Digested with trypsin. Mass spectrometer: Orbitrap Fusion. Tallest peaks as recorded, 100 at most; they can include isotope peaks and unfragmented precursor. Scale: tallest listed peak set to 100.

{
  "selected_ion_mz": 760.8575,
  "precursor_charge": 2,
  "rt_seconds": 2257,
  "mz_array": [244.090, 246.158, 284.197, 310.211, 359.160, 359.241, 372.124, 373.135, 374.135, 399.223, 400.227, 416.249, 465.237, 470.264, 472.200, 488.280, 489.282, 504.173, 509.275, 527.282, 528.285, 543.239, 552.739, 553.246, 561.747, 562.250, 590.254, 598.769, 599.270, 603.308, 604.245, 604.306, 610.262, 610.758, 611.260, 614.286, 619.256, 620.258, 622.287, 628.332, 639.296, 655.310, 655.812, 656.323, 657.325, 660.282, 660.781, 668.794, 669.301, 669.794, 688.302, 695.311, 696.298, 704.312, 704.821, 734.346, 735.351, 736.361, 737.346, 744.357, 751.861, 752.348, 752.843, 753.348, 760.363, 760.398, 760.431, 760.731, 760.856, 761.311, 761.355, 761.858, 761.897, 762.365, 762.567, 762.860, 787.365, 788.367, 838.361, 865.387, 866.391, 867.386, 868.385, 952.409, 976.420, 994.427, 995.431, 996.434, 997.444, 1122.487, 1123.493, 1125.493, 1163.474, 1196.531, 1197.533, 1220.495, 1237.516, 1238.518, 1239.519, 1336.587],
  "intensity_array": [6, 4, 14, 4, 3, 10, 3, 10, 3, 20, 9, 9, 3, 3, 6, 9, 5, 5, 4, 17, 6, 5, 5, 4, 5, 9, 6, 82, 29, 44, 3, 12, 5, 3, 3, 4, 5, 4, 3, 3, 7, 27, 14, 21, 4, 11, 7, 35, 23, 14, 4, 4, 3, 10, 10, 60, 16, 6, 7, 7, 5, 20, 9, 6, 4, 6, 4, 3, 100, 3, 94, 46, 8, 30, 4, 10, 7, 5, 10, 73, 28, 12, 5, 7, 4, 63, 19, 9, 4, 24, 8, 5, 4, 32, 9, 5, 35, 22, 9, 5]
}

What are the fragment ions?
[(244.090, "int. DQ"), (246.158, "y_2"), (284.197, "b_3"), (359.160, "y_6-NH3++"), (359.241, "y_3"), (373.135, "int. DQE"), (374.135, "int. DQE isotope"), (399.223, "b_4"), (400.227, "b_4 isotope"), (470.264, "y_4-H2O"), (472.200, "int. VDQE"), (488.280, "y_4"), (489.282, "y_4 isotope"), (504.173, "int. DQEM"), (509.275, "b_5-H2O"), (527.282, "b_5"), (528.285, "b_5 isotope"), (552.739, "y_9-H2O++"), (553.246, "y_9-H2O++ isotope"), (561.747, "y_9++"), (603.308, "y_5"), (604.306, "y_5 isotope"), (610.262, "y_10-H2O++"), (619.256, "y_10++"), (628.332, "a_6"), (639.296, "b_6-NH3"), (656.323, "b_6"), (657.325, "b_6 isotope"), (660.282, "y_11-NH3++"), (660.781, "y_11-NH3++ isotope"), (668.794, "y_11++"), (669.301, "y_11++ isotope"), (695.311, "y_12-H2O++"), (704.312, "y_12++"), (734.346, "y_6"), (735.351, "y_6 isotope"), (752.348, "p-NH3++"), (752.843, "p-NH3++ isotope"), (753.348, "p-NH3++ 2nd isotope"), (760.856, "p++"), (761.355, "p++ isotope"), (761.858, "p++ 2nd isotope"), (762.365, "p++ 3rd isotope"), (787.365, "b_7"), (788.367, "b_7 isotope"), (865.387, "y_7"), (866.391, "y_7 isotope"), (976.420, "y_8-H2O"), (994.427, "y_8"), (995.431, "y_8 isotope"), (996.434, "y_8 2nd isotope"), (997.444, "y_8 3rd isotope"), (1122.487, "y_9"), (1123.493, "y_9 isotope"), (1220.495, "y_10-NH3"), (1237.516, "y_10"), (1238.518, "y_10 isotope"), (1239.519, "y_10 2nd isotope"), (1336.587, "y_11")]

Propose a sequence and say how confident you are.
LAVDQEMMDEIAR
Confidence: confident
Close rivals: none